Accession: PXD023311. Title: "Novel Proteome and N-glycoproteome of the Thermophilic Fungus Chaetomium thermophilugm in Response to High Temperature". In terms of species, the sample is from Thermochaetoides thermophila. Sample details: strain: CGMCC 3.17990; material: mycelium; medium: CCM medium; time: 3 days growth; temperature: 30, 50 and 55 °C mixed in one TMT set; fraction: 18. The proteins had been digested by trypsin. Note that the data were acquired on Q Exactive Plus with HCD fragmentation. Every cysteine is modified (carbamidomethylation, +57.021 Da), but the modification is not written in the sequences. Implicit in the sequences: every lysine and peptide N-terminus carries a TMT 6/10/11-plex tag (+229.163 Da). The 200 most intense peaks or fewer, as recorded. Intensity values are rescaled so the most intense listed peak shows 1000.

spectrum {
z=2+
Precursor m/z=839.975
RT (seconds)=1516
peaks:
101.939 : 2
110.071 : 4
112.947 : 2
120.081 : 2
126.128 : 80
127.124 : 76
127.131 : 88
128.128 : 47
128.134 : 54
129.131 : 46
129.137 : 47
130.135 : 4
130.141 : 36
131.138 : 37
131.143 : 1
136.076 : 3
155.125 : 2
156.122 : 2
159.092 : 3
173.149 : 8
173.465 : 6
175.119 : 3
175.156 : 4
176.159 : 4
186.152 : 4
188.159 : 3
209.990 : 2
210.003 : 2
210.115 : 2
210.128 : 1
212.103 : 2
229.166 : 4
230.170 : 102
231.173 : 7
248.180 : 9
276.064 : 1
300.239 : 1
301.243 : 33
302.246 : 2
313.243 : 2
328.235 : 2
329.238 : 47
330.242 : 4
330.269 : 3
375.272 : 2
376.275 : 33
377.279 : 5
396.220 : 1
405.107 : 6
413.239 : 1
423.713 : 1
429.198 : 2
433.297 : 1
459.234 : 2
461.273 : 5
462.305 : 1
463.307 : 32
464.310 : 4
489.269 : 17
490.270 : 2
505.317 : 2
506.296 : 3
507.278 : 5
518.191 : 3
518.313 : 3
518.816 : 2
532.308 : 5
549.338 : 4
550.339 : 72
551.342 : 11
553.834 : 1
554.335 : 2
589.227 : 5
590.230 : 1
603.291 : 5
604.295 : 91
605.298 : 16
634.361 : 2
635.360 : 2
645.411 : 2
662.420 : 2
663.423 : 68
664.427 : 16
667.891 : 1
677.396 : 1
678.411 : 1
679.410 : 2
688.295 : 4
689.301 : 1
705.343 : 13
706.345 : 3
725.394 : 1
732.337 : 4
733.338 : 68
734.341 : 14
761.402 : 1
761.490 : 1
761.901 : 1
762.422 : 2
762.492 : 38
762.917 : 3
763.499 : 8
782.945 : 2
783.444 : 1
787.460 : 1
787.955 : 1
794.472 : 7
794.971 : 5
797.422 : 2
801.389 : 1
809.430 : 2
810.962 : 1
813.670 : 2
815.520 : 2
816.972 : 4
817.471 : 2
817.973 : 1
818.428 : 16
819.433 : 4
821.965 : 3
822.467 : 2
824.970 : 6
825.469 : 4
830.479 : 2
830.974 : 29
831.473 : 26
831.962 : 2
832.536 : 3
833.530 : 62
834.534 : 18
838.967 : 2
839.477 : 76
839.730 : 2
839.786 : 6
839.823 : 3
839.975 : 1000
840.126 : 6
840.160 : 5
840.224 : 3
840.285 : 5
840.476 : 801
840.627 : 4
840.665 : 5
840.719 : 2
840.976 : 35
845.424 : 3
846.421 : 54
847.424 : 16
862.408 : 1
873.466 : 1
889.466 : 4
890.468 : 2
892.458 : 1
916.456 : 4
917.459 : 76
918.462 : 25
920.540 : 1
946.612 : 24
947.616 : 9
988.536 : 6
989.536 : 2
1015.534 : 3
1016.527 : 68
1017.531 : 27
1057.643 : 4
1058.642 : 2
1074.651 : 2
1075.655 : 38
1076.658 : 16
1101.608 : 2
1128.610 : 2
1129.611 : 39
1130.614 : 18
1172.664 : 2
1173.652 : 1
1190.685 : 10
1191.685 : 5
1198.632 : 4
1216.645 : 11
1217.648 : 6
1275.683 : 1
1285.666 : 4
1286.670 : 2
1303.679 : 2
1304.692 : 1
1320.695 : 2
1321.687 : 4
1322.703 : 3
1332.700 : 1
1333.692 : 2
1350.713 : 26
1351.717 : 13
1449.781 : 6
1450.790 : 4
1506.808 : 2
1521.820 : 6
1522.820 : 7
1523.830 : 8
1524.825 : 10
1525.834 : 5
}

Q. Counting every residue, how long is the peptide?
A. Length: 11 residues.

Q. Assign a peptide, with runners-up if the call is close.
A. VCDEIAVISSK
P(correct): 0.99
Alternatives: none

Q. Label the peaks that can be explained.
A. 126.128 [reporter ion], 127.124 [reporter ion], 127.131 [reporter ion], 128.128 [reporter ion], 128.134 [reporter ion], 129.131 [reporter ion], 129.137 [reporter ion], 130.135 [reporter ion], 130.141 [reporter ion], 131.138 [reporter ion], 131.143 [reporter ion], 230.170 [intact tag], 231.173 [intact tag+i], 276.064 [internal CD], 301.243 [a1], 302.246 [a1+i], 329.238 [b1], 330.242 [b1+i], 376.275 [y1], 377.279 [y1+i], 405.107 [internal CDE], 413.239 [internal EIAV], 429.198 [internal DEIA], 461.273 [a2], 463.307 [y2], 464.310 [y2+i], 489.269 [b2], 490.270 [b2+i], 518.191 [internal CDEI], 550.339 [y3], 551.342 [y3+i], 604.295 [b3], 605.298 [b3+i], 645.411 [y4-H2O], 663.423 [y4], 664.427 [y4+i], 705.343 [a4], 706.345 [a4+i], 733.338 [b4], 734.341 [b4+i], 762.492 [y5], 763.499 [y5+i], 815.520 [y6-H2O], 818.428 [a5], 819.433 [a5+i], 830.974 [precursor-H2O^2], 831.473 [precursor-H2O^2+i], 833.530 [y6], 834.534 [y6+i], 839.975 [precursor^2], 846.421 [b5], 847.424 [b5+i], 889.466 [a6], 890.468 [a6+i], 917.459 [b6], 918.462 [b6+i], 946.612 [y7], 947.616 [y7+i], 988.536 [a7], 989.536 [a7+i], 1016.527 [b7], 1017.531 [b7+i], 1057.643 [y8-H2O], 1058.642 [y8-H2O+i], 1075.655 [y8], 1076.658 [y8+i], 1129.611 [b8], 1130.614 [b8+i], 1172.664 [y9-H2O], 1173.652 [y9-NH3], 1190.685 [y9], 1191.685 [y9+i], 1198.632 [b9-H2O], 1216.645 [b9], 1217.648 [b9+i], 1275.683 [a10], 1285.666 [b10-H2O], 1286.670 [b10-H2O+i], 1303.679 [b10], 1304.692 [b10+i], 1332.700 [y10-H2O], 1333.692 [y10-NH3], 1350.713 [y10], 1351.717 [y10+i]

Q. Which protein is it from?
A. 40S ribosomal protein S17-like protein (CTHT_0037790, G0S871, Chaetomium thermophilum), residues 34 to 44.